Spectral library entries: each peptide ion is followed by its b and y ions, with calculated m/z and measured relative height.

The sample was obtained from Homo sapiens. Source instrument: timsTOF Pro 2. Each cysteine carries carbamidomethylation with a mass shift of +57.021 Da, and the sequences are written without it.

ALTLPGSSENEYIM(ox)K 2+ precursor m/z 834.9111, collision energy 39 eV
286.176 100 b3
399.260 43 b4
496.313 24 b5
553.334 9 b6
570.296 27 y4
640.366 16 b7
699.338 5 y5
727.398 14 b8
813.381 20 y6
942.424 16 y7
1029.456 4 y8
1099.527 4 b11
1116.488 8 y9
1270.562 43 y11

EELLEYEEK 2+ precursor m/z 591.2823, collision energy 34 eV
259.092 34 b2
276.155 32 y2
372.177 18 b3
405.198 21 y3
485.261 4 b4
568.261 100 y4
614.303 2 b5
697.304 70 y5
777.367 6 b6
810.388 62 y6
923.472 21 y7
1052.515 5 y8

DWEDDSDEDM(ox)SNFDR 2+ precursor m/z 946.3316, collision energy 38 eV
290.146 34 y2
302.114 100 b2
431.156 41 b3
437.214 38 y3
546.183 30 b4
551.257 36 y4
638.289 60 y5
661.210 8 b5
748.242 34 b6
785.325 32 y6
863.269 17 b7
900.352 22 y7
992.312 22 b8
1029.394 25 y8
1107.339 21 b9
1144.421 7 y9
1231.453 15 y10
1254.374 14 b10
1346.480 7 y11
1461.507 13 y12

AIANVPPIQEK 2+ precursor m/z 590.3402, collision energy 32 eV
276.155 15 y2
370.208 12 b4
404.214 15 y3
469.277 15 b5
517.298 9 y4
614.351 8 y5
711.404 100 y6
776.466 6 b8
810.472 11 y7
924.515 11 y8
995.552 3 y9

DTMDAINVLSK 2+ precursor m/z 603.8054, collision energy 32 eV
217.082 50 b2
234.145 21 y2
347.229 38 y3
348.122 39 b3
446.297 59 y4
463.149 34 b4
534.186 27 b5
560.340 71 y5
647.271 12 b6
673.424 100 y6
744.461 65 y7
761.313 30 b7
859.488 73 y8
860.382 30 b8
990.529 15 y9
1060.498 8 b10

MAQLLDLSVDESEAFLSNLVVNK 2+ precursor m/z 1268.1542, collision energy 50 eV
261.156 26 y2
360.224 65 y3
444.228 67 b4
459.293 31 y4
557.312 37 b5
572.377 32 y5
672.339 50 b6
686.420 46 y6
773.452 44 y7
785.423 100 b7
872.455 28 b8
886.536 24 y8
971.523 58 b9
1033.604 10 y9
1086.550 11 b10
1104.641 25 y10
1320.716 10 y12

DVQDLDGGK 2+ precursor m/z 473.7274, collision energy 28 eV
204.134 27 y2
215.103 32 b2
261.156 76 y3
343.161 40 b3
376.183 77 y4
458.188 7 b4
489.267 67 y5
571.272 33 b5
604.294 96 y6
732.352 100 y7
831.421 15 y8

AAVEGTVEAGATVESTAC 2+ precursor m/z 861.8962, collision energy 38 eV
250.086 84 y2
351.133 100 y3
371.193 38 b4
428.214 21 b5
438.165 91 y4
529.262 17 b6
567.208 83 y5
628.330 57 b7
666.276 79 y6
757.373 55 b8
767.324 59 y7
828.410 17 b9
885.431 40 b10
956.468 45 b11
1057.516 17 b12
1156.584 38 b13

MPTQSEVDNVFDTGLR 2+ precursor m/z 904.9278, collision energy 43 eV
288.203 93 y2
330.148 15 b3
345.224 51 y3
446.272 56 y4
458.207 29 b4
545.239 40 b5
561.299 100 y5
674.281 50 b6
708.367 69 y6
773.350 39 b7
807.436 51 y7
888.377 32 b8
921.479 57 y8
1036.506 65 y9
1135.574 57 y10
1248.557 14 b11